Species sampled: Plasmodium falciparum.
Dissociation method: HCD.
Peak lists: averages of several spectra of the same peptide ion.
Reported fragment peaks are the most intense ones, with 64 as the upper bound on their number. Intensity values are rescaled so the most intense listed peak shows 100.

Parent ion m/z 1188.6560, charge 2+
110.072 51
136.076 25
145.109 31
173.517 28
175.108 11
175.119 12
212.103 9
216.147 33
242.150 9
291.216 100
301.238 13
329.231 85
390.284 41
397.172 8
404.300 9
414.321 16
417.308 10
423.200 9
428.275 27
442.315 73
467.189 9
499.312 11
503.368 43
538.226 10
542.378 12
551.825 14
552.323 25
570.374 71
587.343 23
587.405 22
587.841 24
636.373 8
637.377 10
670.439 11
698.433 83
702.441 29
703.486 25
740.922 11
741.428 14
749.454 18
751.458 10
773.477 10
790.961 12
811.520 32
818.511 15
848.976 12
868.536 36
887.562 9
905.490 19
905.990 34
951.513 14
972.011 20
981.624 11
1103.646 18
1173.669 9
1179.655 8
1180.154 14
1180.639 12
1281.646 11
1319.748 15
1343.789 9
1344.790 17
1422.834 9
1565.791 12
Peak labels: 291.216 = y(1)+ +K[iTRAQ4plex], 390.284 = y(2)+ +V, 503.368 = y(3)+ +L, 703.486 = y(5)+ +SI, 818.511 = y(6)+ +D, 1281.646 = y(10)+, 1565.791 = y(13)+ +GLN, 216.147 = b(1)+ +[iTRAQ4plex]-A, 329.231 = b(2)+ +I, 442.315 = b(3)+ +L, 570.374 = b(4)+ +Q, 698.433 = b(5)+ +Q, 811.520 = b(6)+ +L, 868.536 = b(7)+ +G, 981.624 = b(8)+ +L, 301.238 = a(2)+, 414.321 = a(3)+, 542.378 = a(4)+, 670.439 = a(5)+, 1179.655 = parent-H2O++, 1180.154 = parent-NH3++, 242.150 = int(LQ), 145.109 = intact tag, 1180.639 = parent-NH3++ 13C
Proposed sequence: [iTRAQ4plex]-AILQQLGLNSTC[Carbamidomethyl]DDSILVK[iTRAQ4plex]
Confidence: secure
Modifications: an iTRAQ 4-plex tag on the N-terminus, carbamidomethylation on C12 and an iTRAQ 4-plex tag on K19
Matched intensity: 55%
Bond coverage: 14 of 18